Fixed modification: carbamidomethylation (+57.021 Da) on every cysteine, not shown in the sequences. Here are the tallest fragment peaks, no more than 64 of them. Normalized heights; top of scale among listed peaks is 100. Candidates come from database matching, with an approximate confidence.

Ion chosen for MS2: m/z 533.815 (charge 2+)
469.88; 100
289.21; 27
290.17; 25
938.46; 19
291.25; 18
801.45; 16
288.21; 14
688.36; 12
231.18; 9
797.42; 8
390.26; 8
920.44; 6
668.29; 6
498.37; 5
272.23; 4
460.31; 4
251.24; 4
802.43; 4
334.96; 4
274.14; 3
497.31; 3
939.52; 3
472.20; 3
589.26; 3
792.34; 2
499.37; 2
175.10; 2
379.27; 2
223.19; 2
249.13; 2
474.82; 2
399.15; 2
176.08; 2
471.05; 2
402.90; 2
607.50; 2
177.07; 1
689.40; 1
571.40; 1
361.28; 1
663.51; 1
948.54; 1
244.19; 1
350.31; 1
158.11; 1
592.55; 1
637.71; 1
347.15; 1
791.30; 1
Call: KHLVQ[Deamidated]LAEK [0.99]
Mods: deamidation on Q5 | Elemental formula: C48H83N13O14 | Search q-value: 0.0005 | Protein match: Putative aminopeptidase YhfE (yhfE, O07603) | Residues: 272-280 | Protein's organism: Bacillus subtilis | Observed mass: 1065.615 Da
Annotated peaks:
* 347.15 = y3
* 379.27 = b3
* 469.88 = y8 2+
* 688.36 = y6
* 689.40 = y6 isotope
* 801.45 = y7
* 802.43 = y7 isotope
* 938.46 = y8
* 939.52 = y8 isotope

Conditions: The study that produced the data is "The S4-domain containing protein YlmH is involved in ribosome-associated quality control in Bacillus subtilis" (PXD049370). The sample comes from Bacillus subtilis subsp. subtilis str. 168. Digestion enzyme: trypsin. Spectrometer: Q Exactive Plus. MS2 resolution: low (0.5 m/z tolerance).